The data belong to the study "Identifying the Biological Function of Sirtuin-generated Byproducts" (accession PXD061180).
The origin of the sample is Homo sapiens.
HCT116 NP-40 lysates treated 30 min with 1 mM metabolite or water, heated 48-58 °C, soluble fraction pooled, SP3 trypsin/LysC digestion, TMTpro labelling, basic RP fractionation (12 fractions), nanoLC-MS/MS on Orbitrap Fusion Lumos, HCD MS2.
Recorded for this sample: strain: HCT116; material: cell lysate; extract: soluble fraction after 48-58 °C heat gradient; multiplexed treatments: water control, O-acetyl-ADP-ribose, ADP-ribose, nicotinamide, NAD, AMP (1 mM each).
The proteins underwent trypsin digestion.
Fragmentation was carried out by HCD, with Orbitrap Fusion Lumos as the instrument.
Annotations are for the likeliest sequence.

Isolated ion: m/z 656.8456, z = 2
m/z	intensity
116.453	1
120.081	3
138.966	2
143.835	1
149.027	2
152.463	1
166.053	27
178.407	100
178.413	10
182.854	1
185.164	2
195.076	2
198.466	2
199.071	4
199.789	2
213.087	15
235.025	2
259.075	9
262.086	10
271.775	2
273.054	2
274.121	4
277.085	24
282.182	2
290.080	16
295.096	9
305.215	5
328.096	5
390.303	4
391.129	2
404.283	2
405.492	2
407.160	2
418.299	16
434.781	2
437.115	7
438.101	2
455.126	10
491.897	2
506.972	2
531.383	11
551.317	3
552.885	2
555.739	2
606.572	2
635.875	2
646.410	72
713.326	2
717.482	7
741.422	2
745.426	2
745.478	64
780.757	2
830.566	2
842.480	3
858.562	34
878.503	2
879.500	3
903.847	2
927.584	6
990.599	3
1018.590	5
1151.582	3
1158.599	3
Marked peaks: b3 646.410 | b4 745.478 | b5 858.562 | y1 166.053 | y2-H2O 277.085 | internal C(cam)E 290.080 | b1 418.299 | b2 531.383 | internal C(cam)E-CO 262.086 | y3 455.126 | y2 295.096 | a4 717.482 | y3-H2O 437.115 | b6 1018.590 | tag ion 305.215 | internal LC(cam) 274.121 | a1 390.303 | a6 990.599 | a5 830.566 | y3-CH4SO 391.129
Peptide call: (tmtpro)-LLDVLC(cam)EM(ox)
Match confidence: secure
Modified residues: a TMTpro tag on the N-terminus, carbamidomethylation on C6 and oxidation on M8
Monoisotopic mass: 1311.6739 Da
Matched intensity: 60%
Source protein: Ataxin-10 (ATXN10, Q9UBB4)
Protein's organism: Homo sapiens
Stretches of unproven order: none